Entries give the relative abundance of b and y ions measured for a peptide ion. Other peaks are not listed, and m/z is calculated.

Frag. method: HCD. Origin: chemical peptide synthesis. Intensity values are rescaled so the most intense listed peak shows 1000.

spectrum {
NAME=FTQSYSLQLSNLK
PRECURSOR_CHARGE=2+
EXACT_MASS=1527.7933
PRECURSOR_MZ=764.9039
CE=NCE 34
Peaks
147.113[347] (y_1);
249.123[432] (b_2);
260.197[281] (y_2);
374.240[382] (y_3);
377.182[123] (b_3);
461.272[1000] (y_4);
464.214[150] (b_4);
533.301[15] (y_9++);
574.356[750] (y_5);
627.277[22] (b_5);
702.414[521] (y_6);
714.309[14] (b_6);
815.499[436] (y_7);
902.531[972] (y_8);
955.452[13] (b_8);
1065.594[530] (y_9);
1152.626[861] (y_10);
1280.684[194] (y_11);
1381.732[31] (y_12)
}

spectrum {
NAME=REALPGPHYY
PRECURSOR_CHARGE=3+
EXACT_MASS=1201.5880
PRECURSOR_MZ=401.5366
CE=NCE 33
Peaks
182.081[124] (y_1);
286.151[280] (b_2);
345.145[66] (y_2);
357.188[1000] (b_3);
361.203[183] (b_7++);
367.169[153] (y_6++);
470.272[468] (b_4);
482.203[124] (y_3);
579.256[92] (y_4);
636.278[130] (y_5);
733.330[159] (y_6)
}

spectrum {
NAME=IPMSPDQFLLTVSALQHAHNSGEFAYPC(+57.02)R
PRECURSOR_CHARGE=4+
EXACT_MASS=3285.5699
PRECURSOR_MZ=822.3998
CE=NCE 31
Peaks
175.119[124] (y_1);
211.144[164] (b_2);
429.217[37] (b_4);
432.202[439] (y_3);
595.266[235] (y_4);
596.274[53] (y_15+++);
641.296[42] (b_6);
666.303[276] (y_5);
704.807[37] (y_12++);
715.669[41] (y_19+++);
769.355[255] (b_7);
773.336[224] (y_13++);
813.371[250] (y_6);
825.409[59] (b_23+++);
837.366[73] (y_14++);
893.908[214] (y_15++);
916.423[690] (b_8);
929.426[366] (y_16++);
942.414[65] (y_7);
972.942[1000] (y_17++);
999.435[120] (y_8);
1022.476[417] (y_18++);
1029.507[385] (b_9);
1058.503[70] (y_28+++);
1073.000[795] (y_19++);
1086.467[116] (y_9);
1129.542[329] (y_20++);
1142.591[107] (b_10);
1186.084[68] (y_21++);
1200.510[138] (y_10);
1337.569[202] (y_11);
1408.606[58] (y_12)
}

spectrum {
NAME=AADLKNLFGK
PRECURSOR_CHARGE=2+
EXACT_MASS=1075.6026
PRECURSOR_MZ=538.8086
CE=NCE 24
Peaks
143.081[227] (b_2);
147.113[183] (y_1);
204.134[475] (y_2);
258.108[530] (b_3);
351.203[240] (y_3);
371.193[165] (b_4);
410.258[537] (y_7++);
464.287[80] (y_4);
467.771[1000] (y_8++);
499.287[57] (b_5);
503.290[568] (y_9++);
578.330[333] (y_5);
613.330[68] (b_6);
706.425[569] (y_6);
726.414[168] (b_7);
819.509[287] (y_7);
873.483[318] (b_8);
930.504[144] (b_9);
934.536[444] (y_8)
}

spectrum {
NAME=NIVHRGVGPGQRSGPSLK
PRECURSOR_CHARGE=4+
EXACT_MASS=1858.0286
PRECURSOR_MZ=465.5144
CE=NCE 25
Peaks
147.113[21] (y_1);
228.134[73] (b_2);
260.197[3] (y_2);
310.685[3] (b_5++);
327.203[8] (b_3);
388.730[7] (b_7++);
417.241[7] (b_8++);
465.767[486] (b_9++);
511.618[178] (y_15+++);
513.788[9] (y_10++);
533.954[12] (b_16+++);
542.299[25] (y_11++);
544.641[1000] (y_16+++);
571.648[11] (b_17+++);
582.336[53] (y_17+++);
591.833[3] (y_12++);
620.344[13] (y_13++);
679.874[3] (b_13++);
800.427[16] (b_16++)
}

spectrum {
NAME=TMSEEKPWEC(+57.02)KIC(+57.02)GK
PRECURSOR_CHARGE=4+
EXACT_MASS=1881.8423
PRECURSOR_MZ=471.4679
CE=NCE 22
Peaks
147.113[7] (y_1);
204.134[3] (y_2);
233.095[70] (b_2);
303.176[3] (y_5++);
320.127[6] (b_3);
364.165[8] (y_3);
383.191[32] (y_6++);
393.188[11] (y_9+++);
435.886[4] (y_10+++);
477.249[11] (y_4);
478.900[25] (y_11+++);
521.915[18] (y_12+++);
540.752[3] (y_8++);
550.925[1000] (y_13+++);
589.278[54] (y_9++);
594.605[98] (y_14+++);
653.326[10] (y_10++);
717.847[55] (y_11++);
765.375[6] (y_6);
782.368[9] (y_12++);
825.884[10] (y_13++)
}

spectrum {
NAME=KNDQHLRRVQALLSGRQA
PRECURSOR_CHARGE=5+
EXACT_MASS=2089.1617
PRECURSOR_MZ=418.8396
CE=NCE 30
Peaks
218.114[18] (y_2);
259.638[76] (y_5++);
350.197[12] (b_8+++);
358.172[47] (b_3);
374.215[69] (y_3);
400.239[18] (y_11+++);
425.906[90] (b_10+++);
431.236[570] (y_4);
449.585[508] (b_11+++);
472.270[232] (y_9++);
487.280[1000] (b_12+++);
518.268[747] (y_5);
524.974[159] (b_13+++);
625.026[56] (b_16+++);
631.352[46] (y_6);
638.355[25] (b_10++);
673.874[200] (b_11++);
730.416[263] (b_12++)
}

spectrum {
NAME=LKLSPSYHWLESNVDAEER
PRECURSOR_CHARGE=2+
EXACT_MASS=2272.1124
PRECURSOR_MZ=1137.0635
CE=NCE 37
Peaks
175.119[478] (y_1);
242.186[182] (b_2);
304.162[611] (y_2);
355.270[102] (b_3);
433.204[105] (y_3);
442.302[111] (b_4);
504.241[1000] (y_4);
619.268[131] (y_5);
832.380[146] (y_7);
919.412[408] (y_8);
1048.454[478] (y_9);
1161.538[813] (y_10);
1347.618[852] (y_11);
1484.676[328] (y_12);
1831.825[139] (y_15)
}

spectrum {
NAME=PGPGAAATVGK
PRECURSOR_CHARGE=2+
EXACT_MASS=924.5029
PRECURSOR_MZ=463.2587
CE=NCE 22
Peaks
147.113[24] (y_1);
155.081[162] (b_2);
204.134[60] (y_2);
252.134[10] (b_3);
303.203[5] (y_3);
309.156[34] (b_4);
380.193[62] (b_5);
386.222[1000] (y_9++);
404.250[20] (y_4);
414.732[146] (y_10++);
451.230[33] (b_6);
475.287[41] (y_5);
522.267[25] (b_7);
546.325[82] (y_6);
617.362[50] (y_7);
623.315[11] (b_8);
674.383[73] (y_8);
722.383[37] (b_9);
771.436[281] (y_9);
779.405[21] (b_10);
828.457[281] (y_10)
}

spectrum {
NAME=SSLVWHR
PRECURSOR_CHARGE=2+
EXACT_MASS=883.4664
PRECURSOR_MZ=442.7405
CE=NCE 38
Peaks
175.071[175] (b_2);
175.119[601] (y_1);
288.155[77] (b_3);
299.166[52] (y_4++);
312.178[301] (y_2);
355.708[12] (y_5++);
387.224[6] (b_4);
399.224[5] (y_6++);
498.257[1000] (y_3);
597.326[711] (y_4);
710.410[250] (y_5);
797.442[50] (y_6)
}